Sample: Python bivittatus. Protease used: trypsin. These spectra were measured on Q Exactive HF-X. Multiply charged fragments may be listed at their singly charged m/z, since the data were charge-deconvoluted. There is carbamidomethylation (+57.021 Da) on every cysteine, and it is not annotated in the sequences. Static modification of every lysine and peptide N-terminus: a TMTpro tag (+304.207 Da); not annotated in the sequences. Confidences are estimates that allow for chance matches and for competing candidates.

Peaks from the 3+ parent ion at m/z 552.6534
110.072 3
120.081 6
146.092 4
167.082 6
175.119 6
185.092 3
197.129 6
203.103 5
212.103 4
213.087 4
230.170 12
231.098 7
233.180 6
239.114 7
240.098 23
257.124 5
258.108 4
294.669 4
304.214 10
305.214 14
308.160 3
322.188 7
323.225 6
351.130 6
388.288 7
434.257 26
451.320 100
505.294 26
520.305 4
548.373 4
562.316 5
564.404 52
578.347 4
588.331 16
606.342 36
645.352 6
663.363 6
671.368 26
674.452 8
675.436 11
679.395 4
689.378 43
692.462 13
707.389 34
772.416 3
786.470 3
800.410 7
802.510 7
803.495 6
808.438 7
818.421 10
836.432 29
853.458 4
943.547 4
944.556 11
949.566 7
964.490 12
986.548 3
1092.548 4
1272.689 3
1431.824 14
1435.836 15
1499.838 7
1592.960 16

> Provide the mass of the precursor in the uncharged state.
1654.938 Da, from (m/z − 1.00728) × 3.

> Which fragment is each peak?
451.320: y1
564.404: y2
689.378: b4-H2O
606.342: b3
707.389: b4
836.432: b5
505.294: b2
434.257: b1
240.098: internal-EQ-H2O
588.331: b3-H2O
305.214: tag ion
692.462: y3
964.490: b6
675.436: y3-NH3
818.421: b5-H2O
674.452: y3-H2O
802.510: y4-H2O
808.438: a5
231.098: internal-TE
949.566: y5
803.495: y4-NH3
203.103: internal-TT
257.124: internal-QQ
258.108: internal-EQ
679.395: a4
578.347: a3
213.087: internal-TE-H2O
1092.548: b7
185.092: internal-TT-H2O

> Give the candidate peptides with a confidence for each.
EATTEQQLK
Conf.: 99%